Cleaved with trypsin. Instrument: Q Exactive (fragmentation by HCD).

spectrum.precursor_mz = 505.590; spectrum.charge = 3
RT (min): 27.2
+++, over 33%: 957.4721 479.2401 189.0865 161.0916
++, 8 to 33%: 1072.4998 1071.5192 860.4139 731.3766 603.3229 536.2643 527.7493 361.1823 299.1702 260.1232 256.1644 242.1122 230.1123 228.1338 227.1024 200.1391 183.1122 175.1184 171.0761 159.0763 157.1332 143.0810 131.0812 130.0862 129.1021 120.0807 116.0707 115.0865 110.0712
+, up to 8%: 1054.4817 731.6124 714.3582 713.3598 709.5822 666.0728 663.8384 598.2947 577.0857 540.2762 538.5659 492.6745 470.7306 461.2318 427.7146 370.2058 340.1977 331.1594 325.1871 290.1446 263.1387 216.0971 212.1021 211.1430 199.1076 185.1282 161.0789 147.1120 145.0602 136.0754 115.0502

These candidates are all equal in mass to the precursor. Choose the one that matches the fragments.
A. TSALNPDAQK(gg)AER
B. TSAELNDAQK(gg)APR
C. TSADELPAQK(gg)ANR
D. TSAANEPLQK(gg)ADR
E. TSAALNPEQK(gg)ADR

Best fit: E

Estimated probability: 0.99
Matched peaks: internal-AA-28 = 115.0865, internal-SA-28 = 131.0812, internal-AA = 143.0810, internal-AL-28 = 157.1332, internal-SA = 159.0763, a2 = 161.0916, b2-18 = 171.0761, y1 = 175.1184, internal-AL = 185.1282, b2 = 189.0865, internal-PE-28 = 199.1076, internal-LN-28 = 200.1391, internal-NP = 212.1021, internal-PE = 227.1024, internal-LN = 228.1338, internal-SAA = 230.1123, b3-18 = 242.1122, internal-AAL = 256.1644, b3 = 260.1232, y2 = 290.1446, internal-ALN = 299.1702, internal-LNP = 325.1871, b4 = 331.1594, y3 = 361.1823, internal-AALN = 370.2058, y7-17^2+ = 470.7306, y7^2+ = 479.2401, y8-17^2+ = 527.7493, y8^2+ = 536.2643, b6-18 = 540.2762, y4 = 603.3229, y11^2+ = 663.8384, y5-18 = 713.3598, y5 = 731.3766, y6 = 860.4139, y7 = 957.4721, y8-17 = 1054.4817, y8 = 1071.5192